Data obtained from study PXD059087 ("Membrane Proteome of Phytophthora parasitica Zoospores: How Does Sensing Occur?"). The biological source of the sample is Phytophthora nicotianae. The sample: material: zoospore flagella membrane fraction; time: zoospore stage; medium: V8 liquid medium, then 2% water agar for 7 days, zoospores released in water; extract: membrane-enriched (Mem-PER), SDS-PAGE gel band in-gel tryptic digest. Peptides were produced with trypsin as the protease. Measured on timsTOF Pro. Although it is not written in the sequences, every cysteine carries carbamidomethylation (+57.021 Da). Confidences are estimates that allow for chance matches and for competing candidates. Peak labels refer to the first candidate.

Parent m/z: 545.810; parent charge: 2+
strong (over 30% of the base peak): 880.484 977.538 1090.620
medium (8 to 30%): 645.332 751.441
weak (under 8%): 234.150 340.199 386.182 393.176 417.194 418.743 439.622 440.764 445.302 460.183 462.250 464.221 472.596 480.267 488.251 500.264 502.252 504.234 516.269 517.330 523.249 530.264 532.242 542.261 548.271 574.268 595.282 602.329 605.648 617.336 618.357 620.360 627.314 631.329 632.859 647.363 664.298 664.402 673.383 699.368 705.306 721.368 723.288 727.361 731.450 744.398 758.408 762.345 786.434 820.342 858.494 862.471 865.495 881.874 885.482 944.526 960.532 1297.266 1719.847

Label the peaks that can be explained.
234.150	y2
480.267	y9-18^2+
517.330	y5
532.242	int. PESFA
617.336	a6
627.314	b6-18
645.332	b6
664.402	y6
751.441	y7
758.408	b7
862.471	y8-18
880.484	y8
944.526	b9
977.538	y9
1090.620	prec

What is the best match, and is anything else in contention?
LPESFAIVSK (prob. 99%)